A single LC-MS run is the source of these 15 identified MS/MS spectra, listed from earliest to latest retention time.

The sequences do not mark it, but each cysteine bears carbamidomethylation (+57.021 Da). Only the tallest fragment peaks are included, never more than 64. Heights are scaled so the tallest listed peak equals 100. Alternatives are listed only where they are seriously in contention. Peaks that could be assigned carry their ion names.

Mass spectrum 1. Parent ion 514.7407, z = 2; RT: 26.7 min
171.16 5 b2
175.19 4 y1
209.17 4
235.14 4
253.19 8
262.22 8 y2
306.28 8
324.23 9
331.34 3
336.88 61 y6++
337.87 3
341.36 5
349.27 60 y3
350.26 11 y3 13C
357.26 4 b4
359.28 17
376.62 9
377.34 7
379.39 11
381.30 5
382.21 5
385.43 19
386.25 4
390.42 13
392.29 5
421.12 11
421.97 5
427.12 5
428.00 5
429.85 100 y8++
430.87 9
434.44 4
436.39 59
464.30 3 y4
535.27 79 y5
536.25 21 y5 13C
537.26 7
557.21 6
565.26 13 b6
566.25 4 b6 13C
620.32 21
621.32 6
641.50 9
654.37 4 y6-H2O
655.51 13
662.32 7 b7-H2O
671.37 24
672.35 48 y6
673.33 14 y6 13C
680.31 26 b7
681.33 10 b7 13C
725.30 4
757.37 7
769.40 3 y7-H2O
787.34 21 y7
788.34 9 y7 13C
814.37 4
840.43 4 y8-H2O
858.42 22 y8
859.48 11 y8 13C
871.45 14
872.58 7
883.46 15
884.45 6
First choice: GLADHADSSR
ID confidence: high
PTMs: none
Formula: C40H65N15O17
Cleavages seen: 8 of 9
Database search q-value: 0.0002
Protein match: Phosphoglycerol transferase (Bd2574, Q6MK39)
Position in protein: 709-718
Protein's organism: Bdellovibrio bacteriovorus
Observed mass: 1027.467 Da
Stretches of unproven order: G1-L2

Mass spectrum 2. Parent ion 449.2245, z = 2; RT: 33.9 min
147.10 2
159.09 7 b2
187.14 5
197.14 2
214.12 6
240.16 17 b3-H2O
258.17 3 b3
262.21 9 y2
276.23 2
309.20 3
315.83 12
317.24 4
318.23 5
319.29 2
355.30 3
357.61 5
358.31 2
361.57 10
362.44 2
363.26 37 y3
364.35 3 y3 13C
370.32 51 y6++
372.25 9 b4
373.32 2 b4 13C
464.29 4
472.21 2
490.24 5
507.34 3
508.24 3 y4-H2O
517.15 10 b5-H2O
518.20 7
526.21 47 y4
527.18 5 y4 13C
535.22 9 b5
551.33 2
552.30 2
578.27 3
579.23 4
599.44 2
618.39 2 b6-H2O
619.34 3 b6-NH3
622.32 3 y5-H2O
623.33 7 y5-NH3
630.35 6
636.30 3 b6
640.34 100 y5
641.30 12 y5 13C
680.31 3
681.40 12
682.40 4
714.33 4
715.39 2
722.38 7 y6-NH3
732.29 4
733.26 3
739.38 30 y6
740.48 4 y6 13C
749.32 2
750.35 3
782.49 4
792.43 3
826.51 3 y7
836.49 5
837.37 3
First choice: ASVNYTSR
ID confidence: high
PTMs: none
Formula: C37H60N12O14
Cleavages seen: 6 of 7
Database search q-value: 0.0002
Observed mass: 896.434 Da
Stretches of unproven order: S7-R8

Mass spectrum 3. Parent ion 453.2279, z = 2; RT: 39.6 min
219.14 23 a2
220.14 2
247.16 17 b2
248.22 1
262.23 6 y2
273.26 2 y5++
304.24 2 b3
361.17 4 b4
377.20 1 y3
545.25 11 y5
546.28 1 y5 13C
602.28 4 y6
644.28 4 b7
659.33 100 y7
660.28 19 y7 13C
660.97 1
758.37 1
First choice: FVGGPADSR
ID confidence: high
PTMs: none
Formula: C39H60N12O13
Cleavages seen: 5 of 8
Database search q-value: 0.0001
Protein match: Adventurous gliding motility protein T (B9G79_14340, A0A1Z3NB13)
Position in protein: 258-266
Protein's organism: Bdellovibrio bacteriovorus
Observed mass: 904.441 Da
Stretches of unproven order: F1-V2, P5-A6, S8-R9

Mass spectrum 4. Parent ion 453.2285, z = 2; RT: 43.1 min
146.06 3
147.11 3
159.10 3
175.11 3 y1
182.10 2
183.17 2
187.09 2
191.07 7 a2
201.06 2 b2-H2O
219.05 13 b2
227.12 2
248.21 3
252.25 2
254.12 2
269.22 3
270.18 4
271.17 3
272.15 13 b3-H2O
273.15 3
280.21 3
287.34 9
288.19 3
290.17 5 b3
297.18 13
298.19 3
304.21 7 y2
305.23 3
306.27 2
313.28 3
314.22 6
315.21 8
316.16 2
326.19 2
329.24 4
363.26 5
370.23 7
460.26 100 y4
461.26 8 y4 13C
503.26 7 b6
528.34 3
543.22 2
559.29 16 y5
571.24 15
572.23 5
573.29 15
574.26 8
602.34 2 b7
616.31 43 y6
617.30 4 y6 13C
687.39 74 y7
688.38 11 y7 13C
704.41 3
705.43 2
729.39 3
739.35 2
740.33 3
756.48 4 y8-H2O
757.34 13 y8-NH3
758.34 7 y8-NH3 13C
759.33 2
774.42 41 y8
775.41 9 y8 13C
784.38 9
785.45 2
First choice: MSAGVGVER
ID confidence: high
PTMs: none
Formula: C36H64N12O13S
Cleavages seen: 8 of 8
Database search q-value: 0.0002
Protein match: Large ribosomal subunit protein bL19 (rplS, Q6ML99)
Position in protein: 67-75
Protein's organism: Bdellovibrio bacteriovorus
Observed mass: 904.442 Da
Stretches of unproven order: none

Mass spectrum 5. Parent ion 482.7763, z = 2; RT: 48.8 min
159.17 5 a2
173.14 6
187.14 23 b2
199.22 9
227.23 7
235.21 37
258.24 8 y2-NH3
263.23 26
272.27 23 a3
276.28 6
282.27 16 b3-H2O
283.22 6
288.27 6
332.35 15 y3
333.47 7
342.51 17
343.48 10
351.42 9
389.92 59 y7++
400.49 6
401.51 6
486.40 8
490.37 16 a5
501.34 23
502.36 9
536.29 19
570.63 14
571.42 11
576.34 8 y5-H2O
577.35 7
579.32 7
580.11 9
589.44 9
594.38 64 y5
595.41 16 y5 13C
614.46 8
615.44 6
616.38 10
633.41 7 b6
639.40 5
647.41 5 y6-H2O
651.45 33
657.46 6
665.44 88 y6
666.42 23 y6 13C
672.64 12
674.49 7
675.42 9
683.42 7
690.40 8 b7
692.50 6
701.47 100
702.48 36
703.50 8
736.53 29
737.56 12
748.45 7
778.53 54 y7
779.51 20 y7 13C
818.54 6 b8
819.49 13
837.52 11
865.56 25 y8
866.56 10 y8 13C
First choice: VSLAFDGKK
ID confidence: high
PTMs: none
Formula: C44H73N11O13
Cleavages seen: 7 of 8
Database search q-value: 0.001
Protein match: DUF2796 domain-containing protein (B9G79_13115, A0A1Z3NAG2)
Position in protein: 32-40
Protein's organism: Bdellovibrio bacteriovorus
Observed mass: 963.538 Da
Stretches of unproven order: F5-D6

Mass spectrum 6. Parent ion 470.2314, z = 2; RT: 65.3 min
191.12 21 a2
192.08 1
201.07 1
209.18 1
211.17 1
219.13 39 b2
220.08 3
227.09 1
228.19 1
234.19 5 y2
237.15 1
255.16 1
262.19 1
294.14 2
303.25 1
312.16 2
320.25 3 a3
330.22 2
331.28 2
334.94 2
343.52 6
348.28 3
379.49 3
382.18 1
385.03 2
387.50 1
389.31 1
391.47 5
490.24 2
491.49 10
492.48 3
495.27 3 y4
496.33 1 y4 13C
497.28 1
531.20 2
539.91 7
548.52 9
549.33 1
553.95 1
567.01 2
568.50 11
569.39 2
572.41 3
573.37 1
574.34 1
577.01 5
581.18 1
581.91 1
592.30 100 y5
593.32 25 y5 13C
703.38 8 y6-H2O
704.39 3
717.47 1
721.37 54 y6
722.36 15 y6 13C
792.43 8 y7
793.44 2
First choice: FAEPFNSK
ID confidence: high
PTMs: none
Formula: C44H62N10O13
Cleavages seen: 5 of 7
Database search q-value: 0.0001
Protein match: Adventurous gliding motility protein U (agmU, Q6MPL7)
Position in protein: 1004-1011
Protein's organism: Bdellovibrio bacteriovorus
Observed mass: 938.448 Da
Stretches of unproven order: F5-N6, S7-K8

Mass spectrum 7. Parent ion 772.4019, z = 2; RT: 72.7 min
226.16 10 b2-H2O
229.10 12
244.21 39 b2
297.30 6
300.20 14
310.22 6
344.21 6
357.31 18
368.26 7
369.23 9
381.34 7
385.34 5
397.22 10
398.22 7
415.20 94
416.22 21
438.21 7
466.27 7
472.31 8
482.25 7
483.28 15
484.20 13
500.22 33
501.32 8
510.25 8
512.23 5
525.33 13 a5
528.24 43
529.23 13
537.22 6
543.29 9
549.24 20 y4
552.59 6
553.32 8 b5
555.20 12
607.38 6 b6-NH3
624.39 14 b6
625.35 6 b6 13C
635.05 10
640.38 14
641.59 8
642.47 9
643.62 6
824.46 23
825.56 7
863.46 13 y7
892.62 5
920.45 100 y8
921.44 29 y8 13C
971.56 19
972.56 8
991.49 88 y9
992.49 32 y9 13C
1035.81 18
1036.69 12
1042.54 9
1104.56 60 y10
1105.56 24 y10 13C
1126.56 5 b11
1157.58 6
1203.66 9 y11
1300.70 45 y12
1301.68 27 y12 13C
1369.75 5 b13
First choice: DKPVLAGNSIMQDR
ID confidence: high
PTMs: none
Formula: C64H110N20O22S
Cleavages seen: 9 of 13
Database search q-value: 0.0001
Observed mass: 1542.789 Da
Stretches of unproven order: D1-K2, N8-I10, Q12-D13

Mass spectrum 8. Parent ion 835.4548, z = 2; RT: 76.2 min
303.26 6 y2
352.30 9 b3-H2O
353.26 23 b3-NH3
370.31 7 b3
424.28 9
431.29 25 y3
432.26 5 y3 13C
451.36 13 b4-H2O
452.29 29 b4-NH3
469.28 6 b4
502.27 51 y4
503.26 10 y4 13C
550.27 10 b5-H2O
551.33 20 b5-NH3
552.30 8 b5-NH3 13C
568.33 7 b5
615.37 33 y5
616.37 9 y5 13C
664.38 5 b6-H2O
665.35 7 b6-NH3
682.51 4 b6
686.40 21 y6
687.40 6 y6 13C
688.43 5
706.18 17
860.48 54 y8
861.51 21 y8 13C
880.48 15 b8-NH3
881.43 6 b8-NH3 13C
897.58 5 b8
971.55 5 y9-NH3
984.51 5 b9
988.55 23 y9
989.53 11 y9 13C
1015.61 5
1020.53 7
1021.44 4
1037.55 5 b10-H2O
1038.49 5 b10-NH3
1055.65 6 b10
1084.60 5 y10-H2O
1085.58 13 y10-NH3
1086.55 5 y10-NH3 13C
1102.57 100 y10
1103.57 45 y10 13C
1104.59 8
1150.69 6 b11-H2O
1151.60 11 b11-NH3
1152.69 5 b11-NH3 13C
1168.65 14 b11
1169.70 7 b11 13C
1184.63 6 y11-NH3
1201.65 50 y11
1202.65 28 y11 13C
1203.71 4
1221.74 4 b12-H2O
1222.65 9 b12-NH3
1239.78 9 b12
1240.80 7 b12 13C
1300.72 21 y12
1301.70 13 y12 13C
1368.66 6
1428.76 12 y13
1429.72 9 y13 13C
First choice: QLQVVNQSSALAQQR
ID confidence: high
PTMs: none
Formula: C69H120N24O24
Cleavages seen: 12 of 14
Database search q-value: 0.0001
Protein match: Phospholipase (B9G79_11260, A0A1Z3N9F4)
Position in protein: 110-124
Protein's organism: Bdellovibrio bacteriovorus
Observed mass: 1668.895 Da
Stretches of unproven order: Q1-L2, Q14-R15

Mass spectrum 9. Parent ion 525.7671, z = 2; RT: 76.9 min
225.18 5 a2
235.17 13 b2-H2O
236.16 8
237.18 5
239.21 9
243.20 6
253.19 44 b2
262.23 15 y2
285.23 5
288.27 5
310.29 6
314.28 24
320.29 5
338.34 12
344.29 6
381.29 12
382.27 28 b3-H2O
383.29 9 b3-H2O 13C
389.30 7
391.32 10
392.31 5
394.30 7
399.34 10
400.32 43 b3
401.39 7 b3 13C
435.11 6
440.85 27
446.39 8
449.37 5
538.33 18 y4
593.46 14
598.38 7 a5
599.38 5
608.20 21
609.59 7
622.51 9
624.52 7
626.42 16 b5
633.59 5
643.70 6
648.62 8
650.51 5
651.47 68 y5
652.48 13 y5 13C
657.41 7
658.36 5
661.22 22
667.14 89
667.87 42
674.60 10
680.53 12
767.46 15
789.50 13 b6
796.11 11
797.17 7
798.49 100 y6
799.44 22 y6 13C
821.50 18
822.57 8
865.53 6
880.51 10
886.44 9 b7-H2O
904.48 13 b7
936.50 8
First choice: DHFLIYDK
ID confidence: high
PTMs: none
Formula: C50H71N11O14
Cleavages seen: 6 of 7
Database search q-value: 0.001
Protein match: S-adenosylmethionine-dependent methyltransferase domain-containing protein (B9G79_01510, A0A1Z3N4C6)
Position in protein: 46-53
Protein's organism: Bdellovibrio bacteriovorus
Observed mass: 1049.520 Da
Stretches of unproven order: D1-H2

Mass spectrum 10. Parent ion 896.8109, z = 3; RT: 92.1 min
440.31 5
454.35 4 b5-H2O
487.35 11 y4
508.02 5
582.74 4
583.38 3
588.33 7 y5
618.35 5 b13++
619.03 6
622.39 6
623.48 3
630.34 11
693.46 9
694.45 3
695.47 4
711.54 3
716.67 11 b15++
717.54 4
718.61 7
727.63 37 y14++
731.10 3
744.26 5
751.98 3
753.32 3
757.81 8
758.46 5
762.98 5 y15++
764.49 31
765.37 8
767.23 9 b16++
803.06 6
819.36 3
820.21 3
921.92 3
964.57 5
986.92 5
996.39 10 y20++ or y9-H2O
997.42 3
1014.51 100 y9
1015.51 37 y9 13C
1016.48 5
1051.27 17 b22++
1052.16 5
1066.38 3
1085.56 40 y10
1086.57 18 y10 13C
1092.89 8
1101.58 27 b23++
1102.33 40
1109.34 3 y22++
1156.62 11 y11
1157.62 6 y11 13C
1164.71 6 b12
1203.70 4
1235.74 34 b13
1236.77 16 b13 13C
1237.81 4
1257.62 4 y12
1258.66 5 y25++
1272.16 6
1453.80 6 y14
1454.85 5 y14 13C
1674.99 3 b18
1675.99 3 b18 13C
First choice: TAVTVPKPEAVAAPVTAAPAEETPDQK
ID confidence: high
PTMs: none
Formula: C118H194N30O41
Cleavages seen: 10 of 26
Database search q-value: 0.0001
Protein match: Probable O-linked GlcNAc transferase (Bd3840, Q6MGT2)
Position in protein: 99-125
Protein's organism: Bdellovibrio bacteriovorus
Observed mass: 2687.411 Da
Stretches of unproven order: T1-A2, V3-V5, P6-A12, P14-V15, P19-E22, P24-K27

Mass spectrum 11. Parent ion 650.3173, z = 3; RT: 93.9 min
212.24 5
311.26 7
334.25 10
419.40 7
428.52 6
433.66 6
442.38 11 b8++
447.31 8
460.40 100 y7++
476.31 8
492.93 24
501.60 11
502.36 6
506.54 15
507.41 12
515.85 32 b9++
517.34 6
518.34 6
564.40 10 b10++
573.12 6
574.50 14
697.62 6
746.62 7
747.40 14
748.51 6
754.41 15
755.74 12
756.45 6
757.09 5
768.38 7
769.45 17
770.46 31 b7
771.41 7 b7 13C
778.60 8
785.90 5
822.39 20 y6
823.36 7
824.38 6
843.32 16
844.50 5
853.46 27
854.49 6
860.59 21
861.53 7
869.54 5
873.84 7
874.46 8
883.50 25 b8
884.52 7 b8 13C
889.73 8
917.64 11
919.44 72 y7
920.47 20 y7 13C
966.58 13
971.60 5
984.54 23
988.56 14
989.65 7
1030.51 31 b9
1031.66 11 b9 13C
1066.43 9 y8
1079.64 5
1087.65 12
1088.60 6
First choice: VRGDNVEIFPPYEEER
ID confidence: fairly high
PTMs: none
Formula: C86H129N23O29
Cleavages seen: 4 of 15
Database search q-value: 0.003
Protein match: UvrABC system protein B (uvrB, Q6MKS1)
Position in protein: 253-268
Protein's organism: Bdellovibrio bacteriovorus
Observed mass: 1947.930 Da
Stretches of unproven order: V1-E7, P11-R16

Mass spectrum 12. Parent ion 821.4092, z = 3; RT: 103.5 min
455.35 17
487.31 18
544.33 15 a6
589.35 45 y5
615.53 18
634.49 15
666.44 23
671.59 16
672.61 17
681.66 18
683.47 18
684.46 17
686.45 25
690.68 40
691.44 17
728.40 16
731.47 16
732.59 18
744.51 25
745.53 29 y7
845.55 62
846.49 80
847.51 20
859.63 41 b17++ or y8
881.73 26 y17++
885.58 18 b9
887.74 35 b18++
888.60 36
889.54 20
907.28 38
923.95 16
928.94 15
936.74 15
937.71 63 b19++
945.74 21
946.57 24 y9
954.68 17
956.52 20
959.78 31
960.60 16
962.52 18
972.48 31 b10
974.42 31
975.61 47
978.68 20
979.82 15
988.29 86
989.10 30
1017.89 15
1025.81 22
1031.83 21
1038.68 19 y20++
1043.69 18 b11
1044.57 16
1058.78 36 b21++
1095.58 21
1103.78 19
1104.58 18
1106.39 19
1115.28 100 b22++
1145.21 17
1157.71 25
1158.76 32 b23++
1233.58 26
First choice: VSSLNAEIASASEEQSNGVNQISK
ID confidence: fairly high
PTMs: none
Formula: C100H168N30O42
Cleavages seen: 12 of 23
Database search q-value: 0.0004
Protein match: Methyl-accepting chemotaxis protein (mcpA, Q6URH8)
Position in protein: 365-388
Protein's organism: Bdellovibrio bacteriovorus
Observed mass: 2461.206 Da
Stretches of unproven order: V1-L4, N5-E7, I8-A9, S12-Q15, S16-N17, N20-Q21

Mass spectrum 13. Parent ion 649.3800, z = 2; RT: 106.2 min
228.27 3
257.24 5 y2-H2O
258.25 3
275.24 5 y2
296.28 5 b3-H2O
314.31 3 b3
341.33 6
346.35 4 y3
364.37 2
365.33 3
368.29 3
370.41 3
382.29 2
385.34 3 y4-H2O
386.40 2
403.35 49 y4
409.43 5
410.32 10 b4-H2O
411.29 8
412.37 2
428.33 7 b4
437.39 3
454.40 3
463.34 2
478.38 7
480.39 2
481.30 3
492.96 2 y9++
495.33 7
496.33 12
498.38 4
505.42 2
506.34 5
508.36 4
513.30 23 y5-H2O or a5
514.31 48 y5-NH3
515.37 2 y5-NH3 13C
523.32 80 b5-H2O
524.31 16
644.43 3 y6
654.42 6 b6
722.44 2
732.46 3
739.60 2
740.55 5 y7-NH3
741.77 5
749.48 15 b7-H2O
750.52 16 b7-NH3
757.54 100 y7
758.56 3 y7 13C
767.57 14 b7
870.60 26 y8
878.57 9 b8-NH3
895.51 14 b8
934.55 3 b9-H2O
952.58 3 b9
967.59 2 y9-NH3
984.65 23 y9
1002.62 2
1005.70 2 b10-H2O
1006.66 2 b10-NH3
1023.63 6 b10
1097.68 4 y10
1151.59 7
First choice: EALNLLIQGAQK
ID confidence: high
PTMs: none
Formula: C57H100N16O18
Cleavages seen: 9 of 11
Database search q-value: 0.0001
Protein match: Uncharacterized protein (B9G79_09460, A0A1Z3N8I8)
Position in protein: 55-66
Protein's organism: Bdellovibrio bacteriovorus
Observed mass: 1296.745 Da
Stretches of unproven order: E1-A2, Q11-K12

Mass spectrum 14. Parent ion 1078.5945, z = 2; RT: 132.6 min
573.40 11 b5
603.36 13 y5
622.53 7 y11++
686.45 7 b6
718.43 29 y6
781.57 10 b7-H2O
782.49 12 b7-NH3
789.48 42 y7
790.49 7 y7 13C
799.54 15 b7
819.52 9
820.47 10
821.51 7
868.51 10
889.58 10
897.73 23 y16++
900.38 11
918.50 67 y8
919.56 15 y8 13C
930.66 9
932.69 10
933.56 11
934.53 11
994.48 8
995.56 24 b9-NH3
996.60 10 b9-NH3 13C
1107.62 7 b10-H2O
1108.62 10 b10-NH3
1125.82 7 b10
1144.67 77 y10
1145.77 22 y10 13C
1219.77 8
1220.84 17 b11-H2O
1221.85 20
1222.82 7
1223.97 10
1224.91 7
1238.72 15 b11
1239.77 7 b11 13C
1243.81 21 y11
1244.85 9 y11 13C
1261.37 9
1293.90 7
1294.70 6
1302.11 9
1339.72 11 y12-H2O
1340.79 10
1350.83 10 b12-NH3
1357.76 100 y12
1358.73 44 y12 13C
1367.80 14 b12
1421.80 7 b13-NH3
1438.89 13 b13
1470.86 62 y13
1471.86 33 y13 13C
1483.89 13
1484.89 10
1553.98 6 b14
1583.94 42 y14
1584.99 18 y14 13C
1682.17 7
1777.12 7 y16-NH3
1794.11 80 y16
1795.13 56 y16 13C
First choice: NTM[Oxidation]PILINVLLEADQNTLK
ID confidence: fairly high
PTMs: oxidation on M3
Formula: C94H162N24O31S
Cleavages seen: 11 of 18
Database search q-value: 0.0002
Protein match: Beta sliding clamp (B9G79_00140, A0A1Z3N3P9)
Position in protein: 25-43
Protein's organism: Bdellovibrio bacteriovorus
Observed mass: 2155.174 Da
Stretches of unproven order: N1-M3, P4-I5, Q15-K19

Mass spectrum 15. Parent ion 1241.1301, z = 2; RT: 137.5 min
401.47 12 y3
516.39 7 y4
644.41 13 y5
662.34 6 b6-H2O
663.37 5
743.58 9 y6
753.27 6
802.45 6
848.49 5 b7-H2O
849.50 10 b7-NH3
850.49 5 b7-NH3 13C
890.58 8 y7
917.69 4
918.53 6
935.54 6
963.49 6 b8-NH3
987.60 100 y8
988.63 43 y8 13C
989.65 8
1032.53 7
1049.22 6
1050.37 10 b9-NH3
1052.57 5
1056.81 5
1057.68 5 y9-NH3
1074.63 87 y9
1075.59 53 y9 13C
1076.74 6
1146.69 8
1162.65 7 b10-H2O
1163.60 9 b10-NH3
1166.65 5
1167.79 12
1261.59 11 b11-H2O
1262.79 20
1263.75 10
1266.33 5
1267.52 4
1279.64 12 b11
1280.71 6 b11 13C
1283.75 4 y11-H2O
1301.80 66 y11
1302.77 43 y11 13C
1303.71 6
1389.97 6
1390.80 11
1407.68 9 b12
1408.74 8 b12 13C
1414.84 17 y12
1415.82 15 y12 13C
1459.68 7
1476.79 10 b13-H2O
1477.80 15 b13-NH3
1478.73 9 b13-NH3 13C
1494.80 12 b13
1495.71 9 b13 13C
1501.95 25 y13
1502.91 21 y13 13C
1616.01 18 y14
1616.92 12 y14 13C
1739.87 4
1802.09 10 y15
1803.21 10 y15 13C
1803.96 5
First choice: QVSYSDWNSLVQSPFVQDLIR
ID confidence: high
PTMs: none
Formula: C112H169N29O35
Cleavages seen: 13 of 20
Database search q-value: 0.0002
Protein match: Long-chain fatty-acid-CoA ligase (Bd3149, Q6MIK6)
Position in protein: 516-536
Protein's organism: Bdellovibrio bacteriovorus
Observed mass: 2480.246 Da
Stretches of unproven order: Q1-D6, L19-R21

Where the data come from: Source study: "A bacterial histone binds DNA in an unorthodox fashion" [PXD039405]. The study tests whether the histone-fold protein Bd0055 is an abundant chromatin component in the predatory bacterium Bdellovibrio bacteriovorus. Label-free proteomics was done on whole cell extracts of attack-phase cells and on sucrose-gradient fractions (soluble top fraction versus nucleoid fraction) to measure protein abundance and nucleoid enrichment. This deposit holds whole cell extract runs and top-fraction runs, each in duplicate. Conditions of this sample: organism: Bdellovibrio bacteriovorus; material: cells; extract: sucrose gradient top fraction (soluble cytosolic proteins); method: LTQ Orbitrap Velos, CID, 120 min stepped gradient. The proteins were cleaved with trypsin. Fragmentation mode: CID. MS2 resolution: low (0.5 m/z tolerance).